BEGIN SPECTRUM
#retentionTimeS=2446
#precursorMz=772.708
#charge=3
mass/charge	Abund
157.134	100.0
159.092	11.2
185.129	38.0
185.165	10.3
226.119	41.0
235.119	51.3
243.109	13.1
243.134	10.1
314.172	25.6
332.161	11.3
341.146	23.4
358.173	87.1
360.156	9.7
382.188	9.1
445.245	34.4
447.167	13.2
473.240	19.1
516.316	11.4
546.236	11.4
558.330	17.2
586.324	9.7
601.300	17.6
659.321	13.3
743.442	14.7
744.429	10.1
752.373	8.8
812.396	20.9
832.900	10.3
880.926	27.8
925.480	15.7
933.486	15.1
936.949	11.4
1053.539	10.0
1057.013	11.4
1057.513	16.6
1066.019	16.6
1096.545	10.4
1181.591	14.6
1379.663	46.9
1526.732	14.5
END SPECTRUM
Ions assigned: y_3 358.173; y_6 659.321; b_6 601.300; b_8 812.396; b_9 925.480; b_10 1053.539; b_11 1181.591; y_2-H2O 243.109; y_3-NH3 341.146; b_14-NH3 1526.732
Top hit: FPAVGEPNIQQYAQNMGLPQN, 90%
PTMs: none; Monoisotopic mass: 2315.1005 Da; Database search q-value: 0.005; Species: Homo sapiens; Measured neutral mass: 2315.102 Da; Peptide ends: one end was not made by the enzyme

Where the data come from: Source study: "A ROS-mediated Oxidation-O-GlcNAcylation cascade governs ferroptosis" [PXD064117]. Source organism: Homo sapiens. The proteins underwent trypsin digestion. Instrument used: Orbitrap Fusion Lumos. Fragmentation used: HCD.